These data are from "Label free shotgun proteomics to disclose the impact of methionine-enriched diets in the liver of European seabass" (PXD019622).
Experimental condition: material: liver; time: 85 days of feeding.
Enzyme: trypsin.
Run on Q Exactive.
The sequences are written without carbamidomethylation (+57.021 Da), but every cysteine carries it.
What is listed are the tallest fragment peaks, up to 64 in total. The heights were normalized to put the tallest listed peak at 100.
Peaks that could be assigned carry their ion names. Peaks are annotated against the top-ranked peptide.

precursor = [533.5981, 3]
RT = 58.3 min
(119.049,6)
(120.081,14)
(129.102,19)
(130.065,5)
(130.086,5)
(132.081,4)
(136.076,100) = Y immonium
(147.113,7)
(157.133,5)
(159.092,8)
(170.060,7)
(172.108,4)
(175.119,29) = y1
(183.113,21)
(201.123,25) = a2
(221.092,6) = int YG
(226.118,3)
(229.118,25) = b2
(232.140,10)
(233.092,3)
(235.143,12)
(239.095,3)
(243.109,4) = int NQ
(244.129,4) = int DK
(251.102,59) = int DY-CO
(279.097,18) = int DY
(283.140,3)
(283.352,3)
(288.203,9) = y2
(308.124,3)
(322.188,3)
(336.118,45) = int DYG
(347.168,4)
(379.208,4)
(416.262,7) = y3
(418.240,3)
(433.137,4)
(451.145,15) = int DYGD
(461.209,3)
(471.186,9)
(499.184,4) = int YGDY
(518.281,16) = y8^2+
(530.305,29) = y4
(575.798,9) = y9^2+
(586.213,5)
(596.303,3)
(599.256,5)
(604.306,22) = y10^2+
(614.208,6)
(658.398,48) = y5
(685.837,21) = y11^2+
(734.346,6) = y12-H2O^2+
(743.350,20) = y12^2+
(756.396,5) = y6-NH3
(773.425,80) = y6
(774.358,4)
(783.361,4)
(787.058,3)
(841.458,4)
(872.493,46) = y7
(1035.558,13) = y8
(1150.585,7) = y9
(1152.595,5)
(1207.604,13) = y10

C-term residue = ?
R, that is, arginine.

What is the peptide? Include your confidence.
1. IDYGDYVDKNQIR | 99%

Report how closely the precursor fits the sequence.
With a calculated m/z of 533.5985, the error comes to -0.7 ppm.

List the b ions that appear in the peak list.
b2.

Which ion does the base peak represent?
The ion observed at m/z 136.076 is Y immonium. It represents the immonium ion of tyrosine.